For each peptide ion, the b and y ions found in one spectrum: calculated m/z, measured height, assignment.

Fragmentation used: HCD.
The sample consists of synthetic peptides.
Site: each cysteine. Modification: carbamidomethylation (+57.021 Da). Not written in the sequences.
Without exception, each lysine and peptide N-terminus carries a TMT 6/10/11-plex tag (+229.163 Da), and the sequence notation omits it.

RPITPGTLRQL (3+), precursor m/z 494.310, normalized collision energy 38
132.102 14 y1
193.639 20 b1^2
260.160 6 y2
298.708 11 b3^2
349.232 34 b4^2
386.271 15 b1
392.737 53 y7^2
397.758 3 b5^2
416.262 13 y3
426.269 19 b6^2
443.261 3 y8^2
476.793 84 b7^2
483.324 10 b2
529.346 13 y4
533.335 41 b8^2
548.330 2 y10^2
596.408 3 b3
611.385 12 b9^2
630.393 15 y5
687.415 44 y6
697.456 5 b4
784.468 100 y7
851.530 1 b6
885.515 11 y8
952.578 6 b7
998.599 1 y9
1065.662 2 b8
1095.652 8 y10

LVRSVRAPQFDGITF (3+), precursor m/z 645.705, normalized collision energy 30
166.086 74 y1
267.134 100 y2
299.716 4 b3^2
470.816 6 b6^2
506.335 4 b7^2
618.891 4 b9^2
692.425 2 b10^2
749.938 23 b11^2
778.449 40 b12^2
834.991 57 b13^2
885.515 19 b14^2

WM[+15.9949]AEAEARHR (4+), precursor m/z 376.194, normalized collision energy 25
175.119 29 y1
270.162 39 y4^2
312.178 6 y2
334.683 6 y5^2
370.202 86 y6^2
416.250 27 b1
434.723 64 y7^2
470.241 100 y8^2
563.285 27 b2
634.322 14 b3

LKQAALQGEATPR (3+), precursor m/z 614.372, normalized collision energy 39
175.119 21 y1
272.172 29 y2
343.254 18 b1
350.760 22 b2^2
373.219 6 y3
414.789 54 b3^2
444.257 39 y4
450.308 80 b4^2
485.826 100 b5^2
542.368 48 b6^2
573.299 6 y5
606.397 49 b7^2
630.321 37 y6
634.908 29 b8^2
699.429 53 b9^2
734.948 20 b10^2
749.931 20 y12^2
758.379 25 y7
785.472 8 b11^2
828.571 2 b3
833.998 9 b12^2
871.463 16 y8
942.500 14 y9
970.645 6 b5
1013.537 10 y10
1083.729 3 b6
1141.596 5 y11

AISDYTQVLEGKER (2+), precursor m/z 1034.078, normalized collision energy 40
175.119 19 y1
301.207 100 b1
304.162 2 y2
414.291 31 b2
501.323 12 b3
594.351 2 y8^2
616.350 67 b4
644.875 2 y9^2
661.419 2 y3
718.441 44 y4
726.406 3 y10^2
779.414 13 b5
847.484 9 y5
880.461 10 b6
882.501 2 b12^2
960.568 12 y6
1008.520 17 b7
1059.636 8 y7
1107.588 10 b8
1187.695 7 y8
1220.672 4 b9
1288.742 8 y9
1349.715 4 b10
1451.806 21 y10
1566.833 3 y11
1653.865 8 y12
1766.949 2 y13

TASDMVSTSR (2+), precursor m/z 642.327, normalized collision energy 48
175.119 40 y1
262.151 11 y2
331.218 18 b1
363.199 5 y3
402.255 11 b2
450.231 7 y4
489.287 7 b3
549.299 4 y5
604.314 100 b4
680.340 26 y6
735.354 29 b5
795.367 2 y7
834.423 4 b6
882.399 2 y8
921.455 2 b7
953.436 3 y9

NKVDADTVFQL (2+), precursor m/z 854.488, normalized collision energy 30
260.160 10 y2
407.229 8 y3
493.805 4 b5^2
551.319 56 b6^2
601.843 63 b7^2
651.377 100 b8^2
701.471 4 b2
724.911 89 b9^2
788.940 80 b10^2
800.539 4 b3
915.566 9 b4
1101.630 7 b6
1202.678 11 b7
1301.747 19 b8
1448.815 12 b9

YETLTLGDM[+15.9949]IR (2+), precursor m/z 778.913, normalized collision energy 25
175.119 39 y1
288.203 7 y2
393.234 43 b1
435.238 100 y3
522.276 50 b2
550.265 2 y4
607.287 14 y5
623.324 19 b3
720.371 8 y6
736.408 20 b4
821.419 10 y7
837.456 15 b5
934.503 6 y8
950.540 11 b6
1007.561 3 b7
1035.550 10 y9
1122.588 27 b8
1164.593 6 y10

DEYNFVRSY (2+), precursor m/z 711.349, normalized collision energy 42
182.081 12 y1
269.113 10 y2
345.197 44 b1
425.214 6 y3
474.240 77 b2
524.283 5 y4
577.296 4 b7^2
620.812 2 b8^2
637.303 51 b3
671.351 5 y5
751.346 100 b4
785.394 10 y6
898.414 22 b5
948.457 9 y7
997.483 4 b6
1077.500 16 y8

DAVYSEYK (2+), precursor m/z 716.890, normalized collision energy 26
345.197 57 b1
376.276 17 y1
416.234 41 b2
515.303 100 b3
539.339 54 y2
668.382 13 y3
678.366 39 b4
755.414 66 y4
894.441 56 b6
918.477 99 y5
1017.545 18 y6
1057.504 18 b7
1088.583 68 y7

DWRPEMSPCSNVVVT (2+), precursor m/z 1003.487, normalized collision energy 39
120.066 3 y1
219.134 5 y2
345.197 56 b1
531.276 4 b2
566.276 12 b7^2
614.803 3 b8^2
687.378 7 b3
694.818 21 b9^2
738.334 21 b10^2
795.356 100 b11^2
831.392 10 y14^2
844.890 13 b12^2
894.424 4 b13^2
913.473 5 b5
1044.513 2 b6
1131.545 4 b7
1589.704 4 b11
1661.777 3 y14

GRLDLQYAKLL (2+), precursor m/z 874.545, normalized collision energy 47
287.192 20 b1
443.293 41 b2
456.777 5 b6^2
539.347 12 y7^2
556.377 20 b3
602.444 14 y3
671.404 100 b4
673.481 9 y4
784.488 23 b5
836.544 9 y5
912.546 11 b6
1075.610 7 b7
1146.647 9 b8
1305.798 5 y9

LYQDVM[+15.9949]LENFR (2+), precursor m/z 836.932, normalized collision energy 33
175.119 42 y1
322.187 11 y2
343.254 100 b1
436.230 41 y3
506.318 36 b2
565.273 7 y4
634.376 19 b3
678.357 9 y5
749.403 89 b4
825.392 3 y6
848.472 26 b5
924.461 11 y7
995.507 7 b6
1039.488 2 y8
1108.591 2 b7
1167.546 3 y9
1237.634 3 b8
1330.610 4 y10
1351.677 1 b9
1498.745 1 b10